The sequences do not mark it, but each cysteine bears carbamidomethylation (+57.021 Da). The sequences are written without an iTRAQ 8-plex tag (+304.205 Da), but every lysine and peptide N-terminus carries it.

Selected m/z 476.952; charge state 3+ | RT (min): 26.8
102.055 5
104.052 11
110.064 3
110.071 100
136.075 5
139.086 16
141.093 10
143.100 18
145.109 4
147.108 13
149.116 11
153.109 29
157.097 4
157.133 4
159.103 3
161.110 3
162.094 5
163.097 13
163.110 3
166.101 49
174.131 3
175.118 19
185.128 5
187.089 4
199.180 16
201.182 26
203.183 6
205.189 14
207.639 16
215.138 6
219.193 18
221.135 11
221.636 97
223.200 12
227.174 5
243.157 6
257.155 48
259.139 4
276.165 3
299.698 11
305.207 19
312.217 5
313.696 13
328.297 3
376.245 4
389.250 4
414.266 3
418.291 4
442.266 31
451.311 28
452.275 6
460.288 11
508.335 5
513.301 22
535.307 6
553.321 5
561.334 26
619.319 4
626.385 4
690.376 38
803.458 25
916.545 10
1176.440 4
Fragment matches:
- y1 +R, 175.118
- y2 +T, 276.165
- y3 +L, 389.250
- y4 +A, 460.288
- y5 +T, 561.334
- y6 +E, 690.376
- y7 +L, 803.458
- y8 +L, 916.545
- b1 +H, 442.266
- b1 2+, 221.636
- b2 +A, 513.301
- b2 2+, 257.155
- b3 +L, 626.385
- b3 2+, 313.696
- y2-NH3, 259.139
- internal-AL-CO, 157.133
- internal-AL, 185.128
- internal-LL-CO, 199.180
- internal-LT, 215.138
- internal-LL, 227.174
- imm E, 102.055
- imm H, 110.071
Assignment: HALLETALTR (high)
PTMs: only the fixed ones | Elemental formula: C56[13C]7H109N18[15N]O18 | Explained intensity: 54% | Order not fixed by the main ion series: none

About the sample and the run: The peptides result from digestion with trypsin. Source instrument: Q Exactive.